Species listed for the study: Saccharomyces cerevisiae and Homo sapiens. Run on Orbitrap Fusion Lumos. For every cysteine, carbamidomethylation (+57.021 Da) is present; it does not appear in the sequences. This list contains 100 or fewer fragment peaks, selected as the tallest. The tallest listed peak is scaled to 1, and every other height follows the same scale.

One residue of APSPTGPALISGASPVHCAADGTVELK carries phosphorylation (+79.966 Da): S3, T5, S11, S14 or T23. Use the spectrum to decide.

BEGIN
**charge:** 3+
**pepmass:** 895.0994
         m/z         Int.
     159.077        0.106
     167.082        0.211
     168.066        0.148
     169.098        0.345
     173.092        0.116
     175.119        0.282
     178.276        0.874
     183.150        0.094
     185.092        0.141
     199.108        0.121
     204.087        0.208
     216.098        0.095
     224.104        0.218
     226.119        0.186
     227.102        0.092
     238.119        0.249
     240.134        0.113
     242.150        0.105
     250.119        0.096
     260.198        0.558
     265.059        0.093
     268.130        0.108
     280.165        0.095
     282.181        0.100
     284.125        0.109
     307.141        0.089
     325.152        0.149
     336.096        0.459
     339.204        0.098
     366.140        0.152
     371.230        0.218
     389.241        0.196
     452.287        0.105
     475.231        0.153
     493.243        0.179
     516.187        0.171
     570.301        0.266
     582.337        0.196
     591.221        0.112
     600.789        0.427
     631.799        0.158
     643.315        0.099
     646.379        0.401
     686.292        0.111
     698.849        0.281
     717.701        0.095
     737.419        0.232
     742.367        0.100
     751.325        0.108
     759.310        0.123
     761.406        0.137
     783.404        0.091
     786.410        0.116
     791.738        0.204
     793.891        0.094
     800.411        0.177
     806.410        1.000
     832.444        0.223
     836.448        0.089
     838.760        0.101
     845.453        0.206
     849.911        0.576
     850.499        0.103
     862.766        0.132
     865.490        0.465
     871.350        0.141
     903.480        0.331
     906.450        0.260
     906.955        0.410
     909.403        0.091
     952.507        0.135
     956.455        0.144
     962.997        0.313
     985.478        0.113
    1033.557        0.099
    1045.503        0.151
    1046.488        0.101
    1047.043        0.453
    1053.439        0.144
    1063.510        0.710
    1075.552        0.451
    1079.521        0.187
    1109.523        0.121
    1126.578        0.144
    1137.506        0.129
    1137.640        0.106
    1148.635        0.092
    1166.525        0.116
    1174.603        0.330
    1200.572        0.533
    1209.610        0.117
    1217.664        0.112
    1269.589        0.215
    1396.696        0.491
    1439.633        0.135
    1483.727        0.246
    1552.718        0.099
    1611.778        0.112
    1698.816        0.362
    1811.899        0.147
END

The modification is assigned to S3: APS(ph)PTGPALISGASPVHCAADGTVELK. Take b(3)+ at 336.096 and y(24)++ at 1174.603: this evidence fits S3 and not T5. The ion evidence from b(3)+ at 336.096, y(17)++ at 849.911 and y(21)++ at 1047.043 matches a modified S3 and not a modification on S11. b(3)+ at 336.096, y(17)++ at 849.911 and y(21)++ at 1047.043 will fit S3 but will not fit S14.

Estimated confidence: secure
Ions assigned: 260.198 [y(2)+] | 389.241 [y(3)+] | 646.379 [y(6)+] | 761.406 [y(7)+] | 832.444 [y(8)+] | 903.480 [y(9)+] | 1063.510 [y(10)+] | 600.789 [y(11)++] | 1396.696 [y(13)+] | 698.849 [y(13)++] | 742.367 [y(14)++] | 1611.778 [y(16)+] | 1698.816 [y(17)+] | 849.911 [y(17)++] | 1811.899 [y(18)+] | 906.450 [y(18)++] | 962.997 [y(19)++] | 1047.043 [y(21)++] | 1075.552 [y(22)++] | 1174.603 [y(24)++] | 783.404 [y(24)+++] | 169.098 [b(2)+] | 336.096 [b(3)+] | 591.221 [b(6)+] | 759.310 [b(8)+] | 985.478 [b(10)+] | 1200.572 [b(13)+] | 1483.727 [b(16)+] | 371.230 [y(3)-H2O+] | 1045.503 [y(10)-H2O+] | 1046.488 [y(10)-NH3+] | 238.119 [b(3)-H3PO4+] | 516.187 [b(5)-H2O+] | 493.243 [b(6)-H3PO4+] | 1269.589 [b(14)-H2O+] | 159.077 [int TG] | 167.082 [int SP-H2O] | 185.092 [int SP] | 199.108 [int PT] | 216.098 [int SGA] | 226.119 [int GPA] | 265.059 [int PS(ph)] | 282.181 [int PAL] | 339.204 [int GPAL] | 906.955 [y(18)++ M+1]